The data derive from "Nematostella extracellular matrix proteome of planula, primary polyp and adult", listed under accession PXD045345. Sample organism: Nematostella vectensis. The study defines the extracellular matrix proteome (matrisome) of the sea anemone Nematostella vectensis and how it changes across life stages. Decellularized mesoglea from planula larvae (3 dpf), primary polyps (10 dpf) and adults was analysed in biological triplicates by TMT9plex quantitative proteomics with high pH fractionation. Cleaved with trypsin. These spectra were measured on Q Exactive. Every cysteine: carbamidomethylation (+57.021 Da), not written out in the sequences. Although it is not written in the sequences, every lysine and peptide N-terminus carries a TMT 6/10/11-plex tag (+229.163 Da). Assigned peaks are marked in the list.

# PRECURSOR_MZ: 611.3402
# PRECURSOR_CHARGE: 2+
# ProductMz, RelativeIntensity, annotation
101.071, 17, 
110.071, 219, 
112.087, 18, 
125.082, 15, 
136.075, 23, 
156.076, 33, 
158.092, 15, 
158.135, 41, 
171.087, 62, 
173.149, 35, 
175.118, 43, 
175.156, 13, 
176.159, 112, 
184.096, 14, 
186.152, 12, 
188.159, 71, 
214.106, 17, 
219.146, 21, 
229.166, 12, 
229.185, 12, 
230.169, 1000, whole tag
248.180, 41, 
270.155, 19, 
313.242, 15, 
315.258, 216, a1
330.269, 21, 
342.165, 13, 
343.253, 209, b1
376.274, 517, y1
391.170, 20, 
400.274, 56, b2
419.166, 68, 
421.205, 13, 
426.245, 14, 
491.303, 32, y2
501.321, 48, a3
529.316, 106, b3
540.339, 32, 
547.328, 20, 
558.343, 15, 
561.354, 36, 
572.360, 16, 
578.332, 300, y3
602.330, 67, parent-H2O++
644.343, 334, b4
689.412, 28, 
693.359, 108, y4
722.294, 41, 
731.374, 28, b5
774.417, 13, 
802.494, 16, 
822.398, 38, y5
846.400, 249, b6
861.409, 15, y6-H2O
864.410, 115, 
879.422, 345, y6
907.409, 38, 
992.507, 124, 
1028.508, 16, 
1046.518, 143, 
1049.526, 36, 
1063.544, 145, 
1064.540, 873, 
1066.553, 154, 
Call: IGEDSDK, 98%
Precursor error: +0.3 ppm
Intensity explained: 56%
Protein match: Histidine kinase/HSP90-like ATPase domain-containing protein (NEMVEDRAFT_v1g181671, A7RT97)
Residues: 614-620
Measured neutral mass: 1220.666 Da